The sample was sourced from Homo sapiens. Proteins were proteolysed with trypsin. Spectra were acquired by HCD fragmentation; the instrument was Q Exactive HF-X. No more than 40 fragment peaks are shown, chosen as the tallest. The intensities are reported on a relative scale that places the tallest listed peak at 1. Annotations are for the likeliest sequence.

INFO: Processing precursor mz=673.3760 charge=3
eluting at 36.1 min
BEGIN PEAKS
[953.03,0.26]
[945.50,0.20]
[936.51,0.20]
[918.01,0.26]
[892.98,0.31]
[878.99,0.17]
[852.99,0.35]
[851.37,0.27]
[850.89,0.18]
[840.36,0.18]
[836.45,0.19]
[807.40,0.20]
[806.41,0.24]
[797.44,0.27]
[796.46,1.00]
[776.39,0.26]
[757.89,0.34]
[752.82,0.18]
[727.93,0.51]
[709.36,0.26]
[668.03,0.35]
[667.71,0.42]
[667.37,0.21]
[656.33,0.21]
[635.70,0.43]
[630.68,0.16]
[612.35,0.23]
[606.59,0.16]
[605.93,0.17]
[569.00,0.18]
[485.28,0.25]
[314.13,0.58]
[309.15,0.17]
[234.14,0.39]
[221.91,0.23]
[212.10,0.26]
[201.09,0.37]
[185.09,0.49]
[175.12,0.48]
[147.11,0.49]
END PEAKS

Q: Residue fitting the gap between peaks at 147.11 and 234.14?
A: The difference is 87.03, which corresponds to serine (S), residue mass 87.03.

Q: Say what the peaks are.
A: 147.11 y1, 234.14 y2, 727.93 y13(2+), 796.46 y14(2+), 852.99 y15(2+), 569.00 y15(3+), 953.03 y17(2+), 635.70 y17(3+), 185.09 b2, 314.13 b3, 807.40 b7, 836.45 b15(2+), 892.98 b16(2+), 936.51 b17(2+), 667.37 precursor-H2O(3+), 667.71 precursor-NH3(3+), 201.09 internal AE

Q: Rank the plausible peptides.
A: {"(ac)-AAEIHSRPQSSRPVLLSK": 0.99}